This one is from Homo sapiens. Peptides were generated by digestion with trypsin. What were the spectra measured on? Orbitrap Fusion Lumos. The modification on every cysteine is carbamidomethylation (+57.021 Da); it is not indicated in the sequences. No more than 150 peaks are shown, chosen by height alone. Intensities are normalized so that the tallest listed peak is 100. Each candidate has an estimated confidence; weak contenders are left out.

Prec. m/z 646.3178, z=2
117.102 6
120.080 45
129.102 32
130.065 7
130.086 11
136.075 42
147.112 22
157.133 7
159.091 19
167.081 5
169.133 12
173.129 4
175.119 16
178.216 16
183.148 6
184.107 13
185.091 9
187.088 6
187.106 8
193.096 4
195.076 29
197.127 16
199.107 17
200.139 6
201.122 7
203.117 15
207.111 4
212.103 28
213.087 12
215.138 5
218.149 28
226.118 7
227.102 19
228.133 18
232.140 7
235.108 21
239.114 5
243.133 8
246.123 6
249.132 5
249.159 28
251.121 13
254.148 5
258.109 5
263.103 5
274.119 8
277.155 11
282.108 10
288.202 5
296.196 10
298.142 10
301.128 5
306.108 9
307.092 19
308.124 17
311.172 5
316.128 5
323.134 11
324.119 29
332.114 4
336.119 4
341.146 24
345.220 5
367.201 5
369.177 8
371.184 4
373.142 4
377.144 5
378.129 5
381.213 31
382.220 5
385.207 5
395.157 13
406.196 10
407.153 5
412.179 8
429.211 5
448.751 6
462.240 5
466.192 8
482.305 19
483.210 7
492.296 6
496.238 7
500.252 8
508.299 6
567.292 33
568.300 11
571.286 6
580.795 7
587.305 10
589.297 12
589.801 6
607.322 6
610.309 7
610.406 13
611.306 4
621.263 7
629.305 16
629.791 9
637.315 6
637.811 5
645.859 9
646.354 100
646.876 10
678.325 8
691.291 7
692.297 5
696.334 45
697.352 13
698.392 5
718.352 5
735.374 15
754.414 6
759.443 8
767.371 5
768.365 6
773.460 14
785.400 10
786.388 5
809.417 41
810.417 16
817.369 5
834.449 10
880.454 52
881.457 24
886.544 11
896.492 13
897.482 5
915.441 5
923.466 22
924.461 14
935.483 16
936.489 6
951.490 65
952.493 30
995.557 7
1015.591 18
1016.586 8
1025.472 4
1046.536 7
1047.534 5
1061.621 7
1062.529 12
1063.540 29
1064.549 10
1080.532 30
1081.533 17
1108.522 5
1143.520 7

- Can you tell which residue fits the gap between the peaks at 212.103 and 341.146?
  A residue mass of 129.043, that of glutamate (E), matches the observed gap of 129.043.

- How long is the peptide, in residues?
  11 residues in total.

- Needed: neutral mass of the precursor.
  Taking the proton mass 1.00728 off the m/z and then multiplying by 2 gives 1290.621 Da.

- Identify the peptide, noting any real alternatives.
  NPEAAIEWYAK
Estimated confidence: 99%

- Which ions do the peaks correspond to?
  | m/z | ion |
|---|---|
| 147.11 | y1 |
| 218.15 | y2 |
| 381.21 | y3 |
| 567.29 | y4 |
| 696.33 | y5 |
| 809.42 | y6 |
| 880.45 | y7 |
| 951.49 | y8 |
| 1080.53 | y9 |
| 589.30 | y10²⁺ |
| 212.10 | b2 |
| 341.15 | b3 |
| 412.18 | b4 |
| 129.10 | y1-H2O |
| 130.09 | y1-NH3 |
| 200.14 | y2-H2O |
| 201.12 | y2-NH3 |
| 678.33 | y5-H2O |
| 1062.53 | y9-H2O |
| 195.08 | b2-NH3 |
| 323.13 | b3-H2O |
| 324.12 | b3-NH3 |
| 395.16 | b4-NH3 |
| 466.19 | b5-NH3 |
| 184.11 | a2 |
| 637.32 | prec-H2O²⁺ |
| 199.11 | PE-CO internal |
| 207.11 | YA-CO internal |
| 215.14 | IE-CO internal |
| 227.10 | PE internal |
| 235.11 | YA internal |
| 243.13 | IE internal |
| 316.13 | EW internal |
| 369.18 | PEAA internal |
| 385.21 | EAAI internal |
| 429.21 | IEW internal |
| 500.25 | AIEW internal |
| 611.31 | PEAAIE internal |
| 136.08 | immonium Y |
| 159.09 | immonium W |
| 382.22 | y3+i |
| 568.30 | y4+i |
| 589.80 | y10²⁺+i |
| 810.42 | y6+i |
| 881.46 | y7+i |
| 952.49 | y8+i |
| 1081.53 | y9+i |

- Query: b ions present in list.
  b2, b3 and b4.